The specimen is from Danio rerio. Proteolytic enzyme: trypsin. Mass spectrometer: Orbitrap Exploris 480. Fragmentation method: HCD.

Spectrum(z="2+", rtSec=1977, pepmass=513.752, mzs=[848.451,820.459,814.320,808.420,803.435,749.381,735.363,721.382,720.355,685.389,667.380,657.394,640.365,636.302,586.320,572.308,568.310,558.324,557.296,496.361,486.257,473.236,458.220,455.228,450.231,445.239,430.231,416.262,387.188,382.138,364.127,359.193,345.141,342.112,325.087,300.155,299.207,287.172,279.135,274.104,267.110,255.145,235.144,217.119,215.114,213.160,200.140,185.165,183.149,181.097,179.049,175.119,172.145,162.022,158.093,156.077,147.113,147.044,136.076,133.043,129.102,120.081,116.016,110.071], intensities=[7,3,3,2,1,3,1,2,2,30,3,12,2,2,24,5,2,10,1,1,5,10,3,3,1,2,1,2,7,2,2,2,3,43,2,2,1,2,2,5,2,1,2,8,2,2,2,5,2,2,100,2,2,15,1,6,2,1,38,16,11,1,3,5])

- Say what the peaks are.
  179.049 -> y1 | 342.112 -> y2 | 136.076 -> imm. Y | 685.389 -> b7 | 586.320 -> b6 | 133.043 -> imm. C(cam) | 657.394 -> a7 | 558.324 -> a6 | 473.236 -> b5 | 848.451 -> b8 | 387.188 -> int SGEI | 274.104 -> int SGE | 185.165 -> int IV-CO | 667.380 -> b7-H2O | 345.141 -> int ASGE | 820.459 -> a8 | 455.228 -> b5-H2O | 568.310 -> b6-H2O | 300.155 -> int GEI | 200.140 -> b2 | 445.239 -> a5 | 172.145 -> a2 | 287.172 -> b3 | 213.160 -> int IV

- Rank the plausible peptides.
  KASGEIVYC(cam)
Est. probability: 99%

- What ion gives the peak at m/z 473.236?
  The identity of the m/z 473.236 peak is b5: the first 5 residues (KASGE), charge 1+.

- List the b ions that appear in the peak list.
  b2, b3, b5, b6, b7 and b8.

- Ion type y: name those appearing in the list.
  y1 and y2.

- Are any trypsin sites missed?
  The count is 1, after K1.